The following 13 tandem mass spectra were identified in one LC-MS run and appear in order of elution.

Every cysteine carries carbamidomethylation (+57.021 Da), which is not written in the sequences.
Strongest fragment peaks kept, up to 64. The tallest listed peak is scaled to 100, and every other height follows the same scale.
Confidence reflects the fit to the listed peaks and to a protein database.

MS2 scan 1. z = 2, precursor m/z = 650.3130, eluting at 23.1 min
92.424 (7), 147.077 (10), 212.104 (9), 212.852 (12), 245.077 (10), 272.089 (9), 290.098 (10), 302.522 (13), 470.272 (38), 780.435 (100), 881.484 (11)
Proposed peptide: SSDETPNVPTPR, probability 0.90
Formula: C53H86N16O22; Mass error: +0.9 ppm
Peak labels:
92.424 7 ?
147.077 10 a2
212.104 9 internal PN
212.852 12 ?
245.077 10 internal DE
272.089 9 b3-H2O
290.098 10 b3
302.522 13 ?
470.272 38 y4
780.435 100 y7
881.484 11 y8

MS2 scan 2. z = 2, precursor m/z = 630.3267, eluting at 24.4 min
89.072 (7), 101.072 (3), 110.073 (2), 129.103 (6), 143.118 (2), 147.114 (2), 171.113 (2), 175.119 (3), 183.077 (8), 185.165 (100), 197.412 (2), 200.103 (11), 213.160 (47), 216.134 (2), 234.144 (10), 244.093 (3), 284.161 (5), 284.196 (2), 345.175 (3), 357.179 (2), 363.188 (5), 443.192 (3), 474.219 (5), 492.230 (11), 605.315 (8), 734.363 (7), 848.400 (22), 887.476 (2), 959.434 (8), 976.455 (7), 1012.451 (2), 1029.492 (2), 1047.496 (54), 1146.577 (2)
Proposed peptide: LVAQNELEESK, probability 0.99
Formula: C53H90N14O21; Mass error: -1.3 ppm
Peak labels:
89.072 7 ?
101.072 3 immonium Q
110.073 2 ?
129.103 6 y1-H2O
143.118 2 internal VA-CO
147.114 2 y1
171.113 2 internal VA
175.119 3 ?
183.077 8 ?
185.165 100 a2
197.412 2 ?
200.103 11 internal AQ
213.160 47 b2
216.134 2 y2-H2O
234.144 10 y2
244.093 3 internal NE
284.161 5 ?
284.196 2 b3
345.175 3 y3-H2O
357.179 2 internal NEL
363.188 5 y3
443.192 3 internal AQNE
474.219 5 y4-H2O
492.230 11 y4
605.315 8 y5
734.363 7 y6
848.400 22 y7
887.476 2 ?
959.434 8 y8-NH3
976.455 7 y8
1012.451 2 ?
1029.492 2 y9-H2O
1047.496 54 y9
1146.577 2 y10

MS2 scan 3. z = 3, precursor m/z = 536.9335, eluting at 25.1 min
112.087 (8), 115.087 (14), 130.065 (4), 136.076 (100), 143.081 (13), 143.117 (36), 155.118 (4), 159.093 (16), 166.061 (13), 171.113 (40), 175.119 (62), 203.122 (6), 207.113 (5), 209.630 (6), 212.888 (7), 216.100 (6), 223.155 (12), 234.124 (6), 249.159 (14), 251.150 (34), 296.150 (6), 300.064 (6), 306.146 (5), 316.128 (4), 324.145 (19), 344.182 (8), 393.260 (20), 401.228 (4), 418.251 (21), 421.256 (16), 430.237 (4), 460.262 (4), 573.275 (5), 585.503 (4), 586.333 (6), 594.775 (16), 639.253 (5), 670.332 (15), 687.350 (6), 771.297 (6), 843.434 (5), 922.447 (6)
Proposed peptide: VALHWEGEPGDSRR, probability 0.90
Formula: C69H105N23O22; Mass error: -1.1 ppm
Peak labels:
112.087 8 immonium R-NH3
115.087 14 ?
130.065 4 ?
136.076 100 ?
143.081 13 ?
143.117 36 a2
155.118 4 ?
159.093 16 immonium W
166.061 13 ?
171.113 40 b2
175.119 62 y1
203.122 6 ?
207.113 5 ?
209.630 6 y3^2
212.888 7 ?
216.100 6 ?
223.155 12 internal LH-CO
234.124 6 ?
249.159 14 ?
251.150 34 internal LH
296.150 6 internal HW-CO
300.064 6 ?
306.146 5 ?
316.128 4 internal WE
324.145 19 internal HW
344.182 8 y6^2
393.260 20 a4
401.228 4 y3-NH3
418.251 21 y3
421.256 16 b4
430.237 4 ?
460.262 4 ?
573.275 5 y5-NH3
585.503 4 ?
586.333 6 ?
594.775 16 y10^2
639.253 5 ?
670.332 15 y6-NH3
687.350 6 y6
771.297 6 ?
843.434 5 ?
922.447 6 b8

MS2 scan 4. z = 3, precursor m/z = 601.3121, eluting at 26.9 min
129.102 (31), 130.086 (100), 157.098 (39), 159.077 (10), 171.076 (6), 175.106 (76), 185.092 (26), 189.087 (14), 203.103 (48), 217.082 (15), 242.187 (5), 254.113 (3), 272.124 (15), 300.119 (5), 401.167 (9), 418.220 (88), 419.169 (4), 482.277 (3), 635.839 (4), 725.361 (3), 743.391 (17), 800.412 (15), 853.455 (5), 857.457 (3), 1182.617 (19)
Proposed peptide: TTSEIKQDRPLDGWR, probability 0.90
Formula: C77H124N24O26; Mass error: +1.4 ppm; From protein: Uroporphyrinogen-III synthase (NMQ05_16295, A0ACD4B4N8)
Peak labels:
129.102 31 ?
130.086 100 ?
157.098 39 ?
159.077 10 ?
171.076 6 internal TS-H2O
175.106 76 a2
185.092 26 b2-H2O
189.087 14 internal TS
203.103 48 b2
217.082 15 internal SE
242.187 5 internal IK
254.113 3 ?
272.124 15 b3-H2O
300.119 5 ?
401.167 9 b4-H2O
418.220 88 y3
419.169 4 ?
482.277 3 internal DRPL
635.839 4 y10^2
725.361 3 ?
743.391 17 y6
800.412 15 y13^2
853.455 5 ?
857.457 3 ?
1182.617 19 ?

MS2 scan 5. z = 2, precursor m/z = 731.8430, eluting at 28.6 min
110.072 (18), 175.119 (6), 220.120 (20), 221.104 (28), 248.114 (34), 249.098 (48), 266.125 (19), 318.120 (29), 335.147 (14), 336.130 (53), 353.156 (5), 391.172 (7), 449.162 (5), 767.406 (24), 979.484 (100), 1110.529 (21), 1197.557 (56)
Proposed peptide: QHSMPDASTIYGR, probability 0.90
Formula: C61H95N19O21S; Mass error: +3.0 ppm
Peak labels:
110.072 18 immonium H
175.119 6 y1
220.120 20 ?
221.104 28 ?
248.114 34 b2-H2O
249.098 48 b2-NH3
266.125 19 b2
318.120 29 ?
335.147 14 b3-H2O
336.130 53 b3-NH3
353.156 5 b3
391.172 7 ?
449.162 5 ?
767.406 24 y7
979.484 100 y9
1110.529 21 y10
1197.557 56 y11

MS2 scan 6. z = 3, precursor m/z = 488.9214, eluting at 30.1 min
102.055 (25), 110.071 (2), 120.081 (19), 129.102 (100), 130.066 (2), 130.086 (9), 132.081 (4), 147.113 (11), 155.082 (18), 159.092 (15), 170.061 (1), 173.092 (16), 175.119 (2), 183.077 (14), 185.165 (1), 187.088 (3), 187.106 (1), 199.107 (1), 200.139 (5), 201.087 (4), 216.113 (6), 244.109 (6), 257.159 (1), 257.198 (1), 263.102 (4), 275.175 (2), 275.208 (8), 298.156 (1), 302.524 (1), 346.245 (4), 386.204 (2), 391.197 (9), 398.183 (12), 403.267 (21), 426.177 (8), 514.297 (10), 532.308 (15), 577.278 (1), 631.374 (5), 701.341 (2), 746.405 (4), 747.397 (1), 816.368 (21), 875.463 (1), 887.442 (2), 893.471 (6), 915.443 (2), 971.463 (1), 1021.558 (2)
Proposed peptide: EAGWKFDVEGAKK, probability 0.99
Formula: C67H101N17O20; Mass error: +1.0 ppm
Peak labels:
102.055 25 a1
110.071 2 ?
120.081 19 immonium F
129.102 100 y1-H2O
130.066 2 ?
130.086 9 y1-NH3
132.081 4 ?
147.113 11 y1
155.082 18 ?
159.092 15 immonium W
170.061 1 ?
173.092 16 a2
175.119 2 ?
183.077 14 b2-H2O
185.165 1 ?
187.088 3 ?
187.106 1 ?
199.107 1 ?
200.139 5 internal AK
201.087 4 b2
216.113 6 internal GW-CO
244.109 6 internal GW
257.159 1 internal GAK
257.198 1 y2-H2O
263.102 4 internal FD
275.175 2 ?
275.208 8 y2
298.156 1 ?
302.524 1 ?
346.245 4 y3
386.204 2 internal EGAK
391.197 9 internal KFD
398.183 12 ?
403.267 21 y4
426.177 8 b4-H2O
514.297 10 y5-H2O
532.308 15 y5
577.278 1 internal WKFD
631.374 5 y6
701.341 2 b6-H2O
746.405 4 y7
747.397 1 ?
816.368 21 b7-H2O
875.463 1 y8-H2O
887.442 2 ?
893.471 6 y8
915.443 2 b8-H2O
971.463 1 ?
1021.558 2 y9

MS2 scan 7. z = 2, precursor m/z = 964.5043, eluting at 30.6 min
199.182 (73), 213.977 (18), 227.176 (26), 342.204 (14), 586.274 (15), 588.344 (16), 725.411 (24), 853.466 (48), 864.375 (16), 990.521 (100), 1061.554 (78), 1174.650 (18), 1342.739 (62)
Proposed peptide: LIDEDPALAHQHALAASR, probability 0.99
Formula: C83H134N26O27; Mass error: +1.5 ppm; From protein: Uncharacterized protein (NS220_13970, A0A147EUG3)
Peak labels:
199.182 73 a2
213.977 18 ?
227.176 26 b2
342.204 14 b3
586.274 15 b5
588.344 16 y6
725.411 24 y7
853.466 48 y8
864.375 16 ?
990.521 100 y9
1061.554 78 y10
1174.650 18 y11
1342.739 62 y13

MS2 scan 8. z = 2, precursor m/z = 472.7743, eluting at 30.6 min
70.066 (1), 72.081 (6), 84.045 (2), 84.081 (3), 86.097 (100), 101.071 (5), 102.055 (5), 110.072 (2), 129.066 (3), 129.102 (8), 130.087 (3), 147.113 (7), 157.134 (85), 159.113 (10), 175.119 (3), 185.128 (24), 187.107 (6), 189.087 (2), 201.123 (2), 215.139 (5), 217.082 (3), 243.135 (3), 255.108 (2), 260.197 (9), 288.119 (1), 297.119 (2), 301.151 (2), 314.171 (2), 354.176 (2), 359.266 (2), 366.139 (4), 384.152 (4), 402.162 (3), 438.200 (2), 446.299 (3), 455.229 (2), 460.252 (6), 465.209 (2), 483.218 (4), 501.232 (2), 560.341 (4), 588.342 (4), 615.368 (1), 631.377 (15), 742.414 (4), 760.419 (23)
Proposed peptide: ALEANSVLK, probability 0.99
Formula: C41H73N11O14; Mass error: +0.2 ppm
Peak labels:
70.066 1 ?
72.081 6 immonium V
84.045 2 immonium E-H2O
84.081 3 immonium K-NH3
86.097 100 immonium L/I
101.071 5 ?
102.055 5 immonium E
110.072 2 ?
129.066 3 ?
129.102 8 y1-H2O
130.087 3 y1-NH3
147.113 7 y1
157.134 85 a2
159.113 10 internal SV-CO
175.119 3 ?
185.128 24 b2
187.107 6 internal SV
189.087 2 ?
201.123 2 ?
215.139 5 y4-NH3^2
217.082 3 ?
243.135 3 internal LE
255.108 2 ?
260.197 9 y2
288.119 1 ?
297.119 2 ?
301.151 2 internal NSV
314.171 2 b3
354.176 2 ?
359.266 2 y3
366.139 4 ?
384.152 4 ?
402.162 3 internal EANS
438.200 2 ?
446.299 3 y4
455.229 2 ?
460.252 6 ?
465.209 2 ?
483.218 4 ?
501.232 2 ?
560.341 4 y5
588.342 4 ?
615.368 1 ?
631.377 15 y6
742.414 4 y7-H2O
760.419 23 y7

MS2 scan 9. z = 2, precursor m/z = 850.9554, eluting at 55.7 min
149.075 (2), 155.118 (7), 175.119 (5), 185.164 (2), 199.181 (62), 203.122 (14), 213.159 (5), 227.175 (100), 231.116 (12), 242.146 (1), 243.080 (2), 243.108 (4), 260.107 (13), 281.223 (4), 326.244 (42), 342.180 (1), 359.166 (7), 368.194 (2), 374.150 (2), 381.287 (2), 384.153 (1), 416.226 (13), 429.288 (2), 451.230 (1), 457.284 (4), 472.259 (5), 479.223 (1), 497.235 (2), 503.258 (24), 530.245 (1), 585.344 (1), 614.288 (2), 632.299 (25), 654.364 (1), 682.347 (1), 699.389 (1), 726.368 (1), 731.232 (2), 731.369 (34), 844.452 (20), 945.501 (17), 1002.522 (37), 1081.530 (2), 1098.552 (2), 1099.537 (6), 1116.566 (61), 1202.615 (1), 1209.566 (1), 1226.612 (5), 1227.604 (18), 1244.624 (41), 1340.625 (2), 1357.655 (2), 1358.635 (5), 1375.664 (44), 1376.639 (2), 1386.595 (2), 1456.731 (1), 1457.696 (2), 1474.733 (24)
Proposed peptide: LIVMQNGTIVESGPSR, probability 0.99
Formula: C72H125N21O24S; Mass error: +2.1 ppm; From protein: ABC transporter ATP-binding protein (MLI01_17740, A0A4Y4B7W5)
Peak labels:
149.075 2 ?
155.118 7 ?
175.119 5 y1
185.164 2 internal IV-CO
199.181 62 a2
203.122 14 internal VM-CO
213.159 5 internal IV
227.175 100 b2
231.116 12 internal VM
242.146 1 ?
243.080 2 ?
243.108 4 internal QN
260.107 13 internal MQ
281.223 4 ?
326.244 42 b3
342.180 1 y3-NH3
359.166 7 ?
368.194 2 ?
374.150 2 internal MQN
381.287 2 ?
384.153 1 ?
416.226 13 y4
429.288 2 a4
451.230 1 ?
457.284 4 b4
472.259 5 internal IVMQ
479.223 1 ?
497.235 2 ?
503.258 24 y5
530.245 1 ?
585.344 1 b5
614.288 2 y6-H2O
632.299 25 y6
654.364 1 ?
682.347 1 ?
699.389 1 b6
726.368 1 ?
731.232 2 ?
731.369 34 y7
844.452 20 y8
945.501 17 y9
1002.522 37 y10
1081.530 2 ?
1098.552 2 y11-H2O
1099.537 6 y11-NH3
1116.566 61 y11
1202.615 1 ?
1209.566 1 ?
1226.612 5 y12-H2O
1227.604 18 y12-NH3
1244.624 41 y12
1340.625 2 ?
1357.655 2 y13-H2O
1358.635 5 y13-NH3
1375.664 44 y13
1376.639 2 ?
1386.595 2 ?
1456.731 1 y14-H2O
1457.696 2 y14-NH3
1474.733 24 y14

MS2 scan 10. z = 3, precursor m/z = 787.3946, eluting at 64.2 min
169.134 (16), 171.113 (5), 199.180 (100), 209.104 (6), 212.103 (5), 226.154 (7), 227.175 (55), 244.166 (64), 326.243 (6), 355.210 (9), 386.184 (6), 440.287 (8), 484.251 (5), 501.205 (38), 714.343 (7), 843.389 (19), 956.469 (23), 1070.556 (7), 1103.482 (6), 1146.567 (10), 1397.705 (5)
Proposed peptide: IIVAEDHADHIDLNFGCPVPK, probability 0.90
Formula: C105H162N28O32S; Mass error: -0.5 ppm
Peak labels:
169.134 16 ?
171.113 5 internal VA
199.180 100 a2
209.104 6 internal HA
212.103 5 ?
226.154 7 y2-H2O
227.175 55 b2
244.166 64 y2
326.243 6 b3
355.210 9 ?
386.184 6 ?
440.287 8 y4
484.251 5 ?
501.205 38 ?
714.343 7 ?
843.389 19 ?
956.469 23 ?
1070.556 7 ?
1103.482 6 ?
1146.567 10 y10
1397.705 5 ?

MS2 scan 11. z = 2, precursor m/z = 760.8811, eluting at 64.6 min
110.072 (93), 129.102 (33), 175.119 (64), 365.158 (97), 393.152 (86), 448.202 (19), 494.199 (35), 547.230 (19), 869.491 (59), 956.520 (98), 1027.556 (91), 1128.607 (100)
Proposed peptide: [-17.0265]-QSGHTASFYTLVAR, probability 0.90
Formula: C68H101N19O21; Mass error: +3.7 ppm
Peak labels:
110.072 93 immonium H
129.102 33 ?
175.119 64 y1
365.158 97 a4
393.152 86 b4
448.202 19 ?
494.199 35 b5
547.230 19 b6-H2O
869.491 59 y7
956.520 98 y8
1027.556 91 y9
1128.607 100 y10

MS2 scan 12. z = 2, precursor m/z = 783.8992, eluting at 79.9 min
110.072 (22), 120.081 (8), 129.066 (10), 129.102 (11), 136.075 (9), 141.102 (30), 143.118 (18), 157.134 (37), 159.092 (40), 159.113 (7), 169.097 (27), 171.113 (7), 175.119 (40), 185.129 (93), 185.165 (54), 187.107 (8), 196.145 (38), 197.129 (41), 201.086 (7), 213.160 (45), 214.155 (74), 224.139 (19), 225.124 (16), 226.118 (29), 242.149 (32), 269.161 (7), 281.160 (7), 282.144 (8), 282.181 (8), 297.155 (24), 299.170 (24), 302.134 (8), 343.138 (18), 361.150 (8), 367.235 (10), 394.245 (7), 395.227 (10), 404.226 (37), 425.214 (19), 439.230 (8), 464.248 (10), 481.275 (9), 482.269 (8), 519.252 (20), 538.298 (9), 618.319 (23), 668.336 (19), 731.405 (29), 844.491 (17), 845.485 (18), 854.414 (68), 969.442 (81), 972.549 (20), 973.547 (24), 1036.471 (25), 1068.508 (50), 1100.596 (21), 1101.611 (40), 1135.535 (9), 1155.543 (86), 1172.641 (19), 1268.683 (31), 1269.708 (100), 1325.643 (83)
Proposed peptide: QLGLSVDWTQTYR, probability 0.99
Formula: C70H107N19O22; Mass error: +0.0 ppm; From protein: Valine--tRNA ligase (valS, A0AAD3X5E4)
Peak labels:
110.072 22 ?
120.081 8 ?
129.066 10 ?
129.102 11 ?
136.075 9 immonium Y
141.102 30 ?
143.118 18 ?
157.134 37 ?
159.092 40 immonium W
159.113 7 ?
169.097 27 ?
171.113 7 ?
175.119 40 y1
185.129 93 ?
185.165 54 ?
187.107 8 ?
196.145 38 ?
197.129 41 ?
201.086 7 ?
213.160 45 ?
214.155 74 a2
224.139 19 b2-H2O
225.124 16 b2-NH3
226.118 29 ?
242.149 32 b2
269.161 7 ?
281.160 7 b3-H2O
282.144 8 b3-NH3
282.181 8 ?
297.155 24 ?
299.170 24 b3
302.134 8 internal SVD
343.138 18 ?
361.150 8 ?
367.235 10 ?
394.245 7 b4-H2O
395.227 10 b4-NH3
404.226 37 ?
425.214 19 ?
439.230 8 y3
464.248 10 ?
481.275 9 b5-H2O
482.269 8 ?
519.252 20 ?
538.298 9 ?
618.319 23 ?
668.336 19 y5
731.405 29 ?
844.491 17 ?
845.485 18 ?
854.414 68 y6
969.442 81 y7
972.549 20 ?
973.547 24 ?
1036.471 25 ?
1068.508 50 y8
1100.596 21 ?
1101.611 40 ?
1135.535 9 ?
1155.543 86 y9
1172.641 19 ?
1268.683 31 ?
1269.708 100 ?
1325.643 83 y11
Further peaks fit a co-eluting peptide: IALPAGAQLIVDTQR [z=2] - 185.13 is b2, 404.23 is y3, 519.25 is y4, 618.32 is y5, 731.41 is y6, 844.49 is y7, 972.55 is y8

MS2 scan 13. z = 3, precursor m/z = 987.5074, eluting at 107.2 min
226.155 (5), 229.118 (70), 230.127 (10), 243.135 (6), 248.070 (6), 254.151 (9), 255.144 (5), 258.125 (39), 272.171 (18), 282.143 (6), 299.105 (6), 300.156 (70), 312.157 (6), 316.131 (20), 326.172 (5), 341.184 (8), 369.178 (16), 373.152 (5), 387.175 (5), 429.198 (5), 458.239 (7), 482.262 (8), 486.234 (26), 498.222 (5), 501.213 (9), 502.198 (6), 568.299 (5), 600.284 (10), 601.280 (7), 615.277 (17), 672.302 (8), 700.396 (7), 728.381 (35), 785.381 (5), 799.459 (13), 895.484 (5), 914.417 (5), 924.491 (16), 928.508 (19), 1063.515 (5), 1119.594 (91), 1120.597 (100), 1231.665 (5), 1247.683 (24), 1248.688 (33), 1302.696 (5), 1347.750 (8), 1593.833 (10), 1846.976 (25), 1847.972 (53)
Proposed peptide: DIAWEGLESIPGVSCVKPQGALYAFPR, probability 0.90
Formula: C135H206N34O39S; Mass error: +3.4 ppm
Peak labels:
226.155 5 internal KP
229.118 70 b2
230.127 10 internal AW-CO
243.135 6 internal LE
248.070 6 internal SC
254.151 9 internal PGV
255.144 5 y2-NH3
258.125 39 internal AW
272.171 18 y2
282.143 6 b3-H2O
299.105 6 ?
300.156 70 b3
312.157 6 ?
316.131 20 internal WE
326.172 5 ?
341.184 8 internal PGVS
369.178 16 ?
373.152 5 internal WEG
387.175 5 ?
429.198 5 internal EGLE
458.239 7 a4
482.262 8 ?
486.234 26 b4
498.222 5 ?
501.213 9 internal PGVSC
502.198 6 ?
568.299 5 ?
600.284 10 internal PGVSCV
601.280 7 ?
615.277 17 b5
672.302 8 b6
700.396 7 ?
728.381 35 ?
785.381 5 b7
799.459 13 ?
895.484 5 ?
914.417 5 b8
924.491 16 ?
928.508 19 ?
1063.515 5 ?
1119.594 91 y10
1120.597 100 y10 M+1
1231.665 5 ?
1247.683 24 y11
1248.688 33 y11 M+1
1302.696 5 ?
1347.750 8 ?
1593.833 10 y14
1846.976 25 y17
1847.972 53 y17 M+1

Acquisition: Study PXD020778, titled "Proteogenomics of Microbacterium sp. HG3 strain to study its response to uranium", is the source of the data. Taxonomy: Microbacterium sp. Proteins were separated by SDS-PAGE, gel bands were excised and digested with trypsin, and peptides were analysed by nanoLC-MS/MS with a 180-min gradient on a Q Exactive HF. Recorded for this sample: strain: HG3. enzyme=trypsin. The mass spectrometer was Q Exactive HF.